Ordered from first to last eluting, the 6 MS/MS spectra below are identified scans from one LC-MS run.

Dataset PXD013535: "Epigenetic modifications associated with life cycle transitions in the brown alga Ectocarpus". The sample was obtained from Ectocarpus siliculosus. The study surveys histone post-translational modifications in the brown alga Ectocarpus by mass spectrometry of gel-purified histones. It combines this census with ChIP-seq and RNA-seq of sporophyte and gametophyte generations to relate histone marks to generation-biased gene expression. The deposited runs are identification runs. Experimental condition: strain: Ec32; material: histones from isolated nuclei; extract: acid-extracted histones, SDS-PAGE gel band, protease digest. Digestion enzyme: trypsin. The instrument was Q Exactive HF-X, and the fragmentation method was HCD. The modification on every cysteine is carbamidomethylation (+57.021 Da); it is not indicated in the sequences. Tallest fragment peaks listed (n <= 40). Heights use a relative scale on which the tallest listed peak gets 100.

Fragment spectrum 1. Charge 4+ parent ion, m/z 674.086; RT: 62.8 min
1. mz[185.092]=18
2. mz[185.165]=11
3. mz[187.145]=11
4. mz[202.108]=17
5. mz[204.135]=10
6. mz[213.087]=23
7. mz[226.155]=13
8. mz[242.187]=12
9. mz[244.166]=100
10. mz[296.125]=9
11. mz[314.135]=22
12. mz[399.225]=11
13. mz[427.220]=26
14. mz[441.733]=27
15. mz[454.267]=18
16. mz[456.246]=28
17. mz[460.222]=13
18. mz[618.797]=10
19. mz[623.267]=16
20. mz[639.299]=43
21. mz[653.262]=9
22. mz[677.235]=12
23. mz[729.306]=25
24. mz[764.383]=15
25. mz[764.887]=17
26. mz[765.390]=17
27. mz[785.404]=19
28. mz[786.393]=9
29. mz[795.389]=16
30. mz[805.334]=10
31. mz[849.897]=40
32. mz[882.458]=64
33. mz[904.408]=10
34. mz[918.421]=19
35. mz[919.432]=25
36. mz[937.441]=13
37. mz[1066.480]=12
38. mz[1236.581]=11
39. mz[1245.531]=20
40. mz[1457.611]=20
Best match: KIPDPEDVKPEGYDDIPSEIPDPK [90%]
Calculated monoisotopic mass: 2692.3120 Da
Protein: Calreticulin (Esi_0363_0006, D7FZD0)
Assigned peaks:
1. mz[185.092]=18 <none>
2. mz[185.165]=11 <none>
3. mz[187.145]=11 <none>
4. mz[202.108]=17 <none>
5. mz[204.135]=10 <none>
6. mz[213.087]=23 <none>
7. mz[226.155]=13 <y2-H2O>
8. mz[242.187]=12 <b2>
9. mz[244.166]=100 <y2>
10. mz[296.125]=9 <internal-PSE-H2O>
11. mz[314.135]=22 <internal-PSE>
12. mz[399.225]=11 <none>
13. mz[427.220]=26 <internal-IPSE>
14. mz[441.733]=27 <y8(2+)>
15. mz[454.267]=18 <b4>
16. mz[456.246]=28 <y4>
17. mz[460.222]=13 <none>
18. mz[618.797]=10 <none>
19. mz[623.267]=16 <none>
20. mz[639.299]=43 <internal-PSEIPD>
21. mz[653.262]=9 <none>
22. mz[677.235]=12 <none>
23. mz[729.306]=25 <none>
24. mz[764.383]=15 <none>
25. mz[764.887]=17 <none>
26. mz[765.390]=17 <none>
27. mz[785.404]=19 <y7>
28. mz[786.393]=9 <none>
29. mz[795.389]=16 <b7>
30. mz[805.334]=10 <none>
31. mz[849.897]=40 <b15(2+)>
32. mz[882.458]=64 <y8>
33. mz[904.408]=10 <none>
34. mz[918.421]=19 <none>
35. mz[919.432]=25 <none>
36. mz[937.441]=13 <none>
37. mz[1066.480]=12 <none>
38. mz[1236.581]=11 <none>
39. mz[1245.531]=20 <none>
40. mz[1457.611]=20 <none>

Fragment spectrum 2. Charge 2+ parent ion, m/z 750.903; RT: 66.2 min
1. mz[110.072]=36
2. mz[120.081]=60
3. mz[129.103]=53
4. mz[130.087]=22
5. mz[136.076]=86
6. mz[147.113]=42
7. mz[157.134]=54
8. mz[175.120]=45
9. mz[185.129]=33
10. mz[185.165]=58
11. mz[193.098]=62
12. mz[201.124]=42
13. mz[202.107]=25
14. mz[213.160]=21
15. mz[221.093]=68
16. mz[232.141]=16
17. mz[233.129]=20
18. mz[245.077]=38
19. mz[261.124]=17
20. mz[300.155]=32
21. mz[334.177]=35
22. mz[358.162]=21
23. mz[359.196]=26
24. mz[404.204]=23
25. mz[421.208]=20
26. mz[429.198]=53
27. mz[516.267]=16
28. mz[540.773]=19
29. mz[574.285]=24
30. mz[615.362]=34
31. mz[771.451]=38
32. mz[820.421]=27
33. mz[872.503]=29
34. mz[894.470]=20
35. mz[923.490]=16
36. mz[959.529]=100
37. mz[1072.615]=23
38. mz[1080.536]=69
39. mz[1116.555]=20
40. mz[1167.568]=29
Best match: AIDEISTGVGNVLGR [99%]
Calculated monoisotopic mass: 1499.7944 Da
Protein: Agmatinase (Esi_0039_0062, D7FZX7)
Assigned peaks:
1. mz[110.072]=36 <none>
2. mz[120.081]=60 <none>
3. mz[129.103]=53 <none>
4. mz[130.087]=22 <none>
5. mz[136.076]=86 <none>
6. mz[147.113]=42 <none>
7. mz[157.134]=54 <a2>
8. mz[175.120]=45 <y1>
9. mz[185.129]=33 <b2>
10. mz[185.165]=58 <none>
11. mz[193.098]=62 <none>
12. mz[201.124]=42 <none>
13. mz[202.107]=25 <none>
14. mz[213.160]=21 <none>
15. mz[221.093]=68 <none>
16. mz[232.141]=16 <y2>
17. mz[233.129]=20 <none>
18. mz[245.077]=38 <none>
19. mz[261.124]=17 <none>
20. mz[300.155]=32 <b3>
21. mz[334.177]=35 <none>
22. mz[358.162]=21 <internal-IDE>
23. mz[359.196]=26 <none>
24. mz[404.204]=23 <none>
25. mz[421.208]=20 <none>
26. mz[429.198]=53 <b4>
27. mz[516.267]=16 <none>
28. mz[540.773]=19 <none>
29. mz[574.285]=24 <none>
30. mz[615.362]=34 <y6>
31. mz[771.451]=38 <y8>
32. mz[820.421]=27 <none>
33. mz[872.503]=29 <y9>
34. mz[894.470]=20 <none>
35. mz[923.490]=16 <none>
36. mz[959.529]=100 <y10>
37. mz[1072.615]=23 <y11>
38. mz[1080.536]=69 <none>
39. mz[1116.555]=20 <none>
40. mz[1167.568]=29 <none>
Looks chimeric with: GYLSPYFVTNPDK (2+, m/z 750.87): y1 147.113, b2 221.093, b3 334.177, y3 359.196, b4 421.208, y5 574.285, y7 820.421, y9 1080.536, y10 1167.568

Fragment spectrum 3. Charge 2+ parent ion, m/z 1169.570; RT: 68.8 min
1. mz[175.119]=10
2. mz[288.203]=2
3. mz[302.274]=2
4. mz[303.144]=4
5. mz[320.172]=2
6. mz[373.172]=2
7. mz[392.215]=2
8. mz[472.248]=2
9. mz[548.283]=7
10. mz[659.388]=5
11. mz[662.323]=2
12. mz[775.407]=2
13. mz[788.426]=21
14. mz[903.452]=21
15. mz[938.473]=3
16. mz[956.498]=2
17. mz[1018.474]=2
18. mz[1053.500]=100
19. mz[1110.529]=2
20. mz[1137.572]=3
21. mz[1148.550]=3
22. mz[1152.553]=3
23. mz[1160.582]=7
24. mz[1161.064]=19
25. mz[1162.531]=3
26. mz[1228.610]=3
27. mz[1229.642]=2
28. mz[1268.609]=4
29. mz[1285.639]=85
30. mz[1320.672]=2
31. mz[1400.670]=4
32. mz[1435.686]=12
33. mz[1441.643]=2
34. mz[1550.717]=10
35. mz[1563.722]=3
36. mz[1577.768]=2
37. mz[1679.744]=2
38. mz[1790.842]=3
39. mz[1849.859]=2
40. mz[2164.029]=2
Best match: YRVENLYDGPLDDEVANSIR [99%]
Calculated monoisotopic mass: 2337.1237 Da
Protein: EF2, translation elongation factor 2 (EF2, D7FZQ6)
Assigned peaks:
1. mz[175.119]=10 <y1>
2. mz[288.203]=2 <y2>
3. mz[302.274]=2 <none>
4. mz[303.144]=4 <b2-NH3>
5. mz[320.172]=2 <b2>
6. mz[373.172]=2 <none>
7. mz[392.215]=2 <none>
8. mz[472.248]=2 <y4-NH3>
9. mz[548.283]=7 <b4>
10. mz[659.388]=5 <y6>
11. mz[662.323]=2 <b5>
12. mz[775.407]=2 <b6>
13. mz[788.426]=21 <y7>
14. mz[903.452]=21 <y8>
15. mz[938.473]=3 <b7>
16. mz[956.498]=2 <none>
17. mz[1018.474]=2 <y9>
18. mz[1053.500]=100 <b8>
19. mz[1110.529]=2 <b9>
20. mz[1137.572]=3 <none>
21. mz[1148.550]=3 <none>
22. mz[1152.553]=3 <none>
23. mz[1160.582]=7 <precursor-H2O(2+)>
24. mz[1161.064]=19 <precursor-NH3(2+)>
25. mz[1162.531]=3 <none>
26. mz[1228.610]=3 <y11>
27. mz[1229.642]=2 <none>
28. mz[1268.609]=4 <y12-NH3>
29. mz[1285.639]=85 <y12>
30. mz[1320.672]=2 <b11>
31. mz[1400.670]=4 <y13>
32. mz[1435.686]=12 <b12>
33. mz[1441.643]=2 <none>
34. mz[1550.717]=10 <b13>
35. mz[1563.722]=3 <y14>
36. mz[1577.768]=2 <none>
37. mz[1679.744]=2 <b14>
38. mz[1790.842]=3 <y16>
39. mz[1849.859]=2 <b16>
40. mz[2164.029]=2 <b19>

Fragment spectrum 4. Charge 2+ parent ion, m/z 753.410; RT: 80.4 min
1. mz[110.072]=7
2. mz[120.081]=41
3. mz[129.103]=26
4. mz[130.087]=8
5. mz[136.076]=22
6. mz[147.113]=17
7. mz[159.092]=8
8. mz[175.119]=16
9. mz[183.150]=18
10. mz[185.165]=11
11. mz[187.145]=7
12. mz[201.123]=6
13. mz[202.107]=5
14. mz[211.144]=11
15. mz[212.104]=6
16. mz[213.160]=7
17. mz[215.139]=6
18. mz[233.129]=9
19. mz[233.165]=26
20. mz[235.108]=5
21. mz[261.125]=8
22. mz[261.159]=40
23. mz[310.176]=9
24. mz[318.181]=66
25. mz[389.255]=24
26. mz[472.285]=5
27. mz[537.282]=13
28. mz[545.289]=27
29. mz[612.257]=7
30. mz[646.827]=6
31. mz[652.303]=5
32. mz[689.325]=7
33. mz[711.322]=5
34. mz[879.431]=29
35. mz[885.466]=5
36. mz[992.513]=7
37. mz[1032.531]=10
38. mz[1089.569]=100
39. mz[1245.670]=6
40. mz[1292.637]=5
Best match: LFGVPLGGIDAQYR [99%]
Calculated monoisotopic mass: 1504.8038 Da
Protein: Uncharacterized protein (Esi_0085_0100, D7G7V3)
Assigned peaks:
1. mz[110.072]=7 <none>
2. mz[120.081]=41 <immonium F>
3. mz[129.103]=26 <none>
4. mz[130.087]=8 <none>
5. mz[136.076]=22 <immonium Y>
6. mz[147.113]=17 <none>
7. mz[159.092]=8 <none>
8. mz[175.119]=16 <y1>
9. mz[183.150]=18 <internal-PL-CO>
10. mz[185.165]=11 <none>
11. mz[187.145]=7 <none>
12. mz[201.123]=6 <none>
13. mz[202.107]=5 <none>
14. mz[211.144]=11 <internal-PL>
15. mz[212.104]=6 <none>
16. mz[213.160]=7 <none>
17. mz[215.139]=6 <none>
18. mz[233.129]=9 <none>
19. mz[233.165]=26 <a2>
20. mz[235.108]=5 <none>
21. mz[261.125]=8 <none>
22. mz[261.159]=40 <b2>
23. mz[310.176]=9 <none>
24. mz[318.181]=66 <b3>
25. mz[389.255]=24 <none>
26. mz[472.285]=5 <none>
27. mz[537.282]=13 <y4>
28. mz[545.289]=27 <y10(2+)>
29. mz[612.257]=7 <none>
30. mz[646.827]=6 <none>
31. mz[652.303]=5 <y5>
32. mz[689.325]=7 <none>
33. mz[711.322]=5 <none>
34. mz[879.431]=29 <y8>
35. mz[885.466]=5 <none>
36. mz[992.513]=7 <y9>
37. mz[1032.531]=10 <none>
38. mz[1089.569]=100 <y10>
39. mz[1245.670]=6 <y12>
40. mz[1292.637]=5 <none>

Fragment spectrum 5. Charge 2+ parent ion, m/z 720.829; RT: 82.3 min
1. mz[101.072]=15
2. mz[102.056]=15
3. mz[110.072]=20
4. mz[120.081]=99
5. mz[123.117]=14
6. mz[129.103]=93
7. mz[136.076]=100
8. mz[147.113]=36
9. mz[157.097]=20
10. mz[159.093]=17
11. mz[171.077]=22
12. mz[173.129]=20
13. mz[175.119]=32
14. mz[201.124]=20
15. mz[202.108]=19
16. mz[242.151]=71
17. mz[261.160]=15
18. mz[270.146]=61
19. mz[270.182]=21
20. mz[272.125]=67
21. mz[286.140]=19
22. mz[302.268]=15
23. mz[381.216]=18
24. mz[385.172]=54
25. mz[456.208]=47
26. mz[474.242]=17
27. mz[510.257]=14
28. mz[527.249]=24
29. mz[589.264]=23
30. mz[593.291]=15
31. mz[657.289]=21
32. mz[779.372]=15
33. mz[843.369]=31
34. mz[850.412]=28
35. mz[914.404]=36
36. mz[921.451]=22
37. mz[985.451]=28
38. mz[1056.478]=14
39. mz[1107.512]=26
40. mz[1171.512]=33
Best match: (+42.01)-AGVDAAAWM(+15.99)ESFK [99%]
Calculated monoisotopic mass: 1439.6391 Da
Protein: Uncharacterized protein (Esi_0159_0041, D7FLE5)
Assigned peaks:
1. mz[101.072]=15 <none>
2. mz[102.056]=15 <immonium E>
3. mz[110.072]=20 <none>
4. mz[120.081]=99 <immonium F>
5. mz[123.117]=14 <none>
6. mz[129.103]=93 <y1-H2O>
7. mz[136.076]=100 <none>
8. mz[147.113]=36 <y1>
9. mz[157.097]=20 <internal-GV>
10. mz[159.093]=17 <immonium W>
11. mz[171.077]=22 <b2>
12. mz[173.129]=20 <none>
13. mz[175.119]=32 <none>
14. mz[201.124]=20 <none>
15. mz[202.108]=19 <none>
16. mz[242.151]=71 <a3>
17. mz[261.160]=15 <none>
18. mz[270.146]=61 <b3>
19. mz[270.182]=21 <none>
20. mz[272.125]=67 <internal-GVD>
21. mz[286.140]=19 <internal-VDA>
22. mz[302.268]=15 <none>
23. mz[381.216]=18 <y3>
24. mz[385.172]=54 <b4>
25. mz[456.208]=47 <b5>
26. mz[474.242]=17 <none>
27. mz[510.257]=14 <y4>
28. mz[527.249]=24 <b6>
29. mz[589.264]=23 <none>
30. mz[593.291]=15 <y5-CH4SO>
31. mz[657.289]=21 <y5>
32. mz[779.372]=15 <y6-CH4SO>
33. mz[843.369]=31 <y6>
34. mz[850.412]=28 <y7-CH4SO>
35. mz[914.404]=36 <y7>
36. mz[921.451]=22 <y8-CH4SO>
37. mz[985.451]=28 <y8>
38. mz[1056.478]=14 <y9>
39. mz[1107.512]=26 <y10-CH4SO>
40. mz[1171.512]=33 <y10>

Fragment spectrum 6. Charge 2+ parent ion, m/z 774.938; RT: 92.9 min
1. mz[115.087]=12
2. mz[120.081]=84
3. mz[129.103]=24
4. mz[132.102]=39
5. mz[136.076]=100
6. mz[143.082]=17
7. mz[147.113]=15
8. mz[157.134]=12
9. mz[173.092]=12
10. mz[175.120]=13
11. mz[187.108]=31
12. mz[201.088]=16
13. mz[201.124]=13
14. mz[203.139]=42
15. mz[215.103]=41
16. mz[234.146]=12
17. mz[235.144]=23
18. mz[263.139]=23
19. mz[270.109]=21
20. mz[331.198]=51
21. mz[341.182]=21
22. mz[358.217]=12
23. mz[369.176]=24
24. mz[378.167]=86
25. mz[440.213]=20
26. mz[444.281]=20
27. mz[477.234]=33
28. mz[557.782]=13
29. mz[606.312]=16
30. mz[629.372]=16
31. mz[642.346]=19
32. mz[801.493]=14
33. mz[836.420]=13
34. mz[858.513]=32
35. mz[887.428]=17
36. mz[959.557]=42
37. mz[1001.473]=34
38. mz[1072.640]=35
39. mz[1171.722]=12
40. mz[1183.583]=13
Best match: DVYVITGPLFLPSK [99%]
Calculated monoisotopic mass: 1547.8599 Da
Protein: Endonuclease (Esi_0020_0074, D8LHV3)
Assigned peaks:
1. mz[115.087]=12 <none>
2. mz[120.081]=84 <immonium F>
3. mz[129.103]=24 <y1-H2O>
4. mz[132.102]=39 <none>
5. mz[136.076]=100 <immonium Y>
6. mz[143.082]=17 <none>
7. mz[147.113]=15 <y1>
8. mz[157.134]=12 <none>
9. mz[173.092]=12 <none>
10. mz[175.120]=13 <none>
11. mz[187.108]=31 <a2>
12. mz[201.088]=16 <none>
13. mz[201.124]=13 <none>
14. mz[203.139]=42 <none>
15. mz[215.103]=41 <b2>
16. mz[234.146]=12 <y2>
17. mz[235.144]=23 <internal-VY-CO>
18. mz[263.139]=23 <internal-VY>
19. mz[270.109]=21 <none>
20. mz[331.198]=51 <y3>
21. mz[341.182]=21 <none>
22. mz[358.217]=12 <none>
23. mz[369.176]=24 <none>
24. mz[378.167]=86 <b3>
25. mz[440.213]=20 <none>
26. mz[444.281]=20 <y4>
27. mz[477.234]=33 <b4>
28. mz[557.782]=13 <none>
29. mz[606.312]=16 <none>
30. mz[629.372]=16 <none>
31. mz[642.346]=19 <none>
32. mz[801.493]=14 <y7>
33. mz[836.420]=13 <none>
34. mz[858.513]=32 <y8>
35. mz[887.428]=17 <none>
36. mz[959.557]=42 <y9>
37. mz[1001.473]=34 <none>
38. mz[1072.640]=35 <y10>
39. mz[1171.722]=12 <y11>
40. mz[1183.583]=13 <none>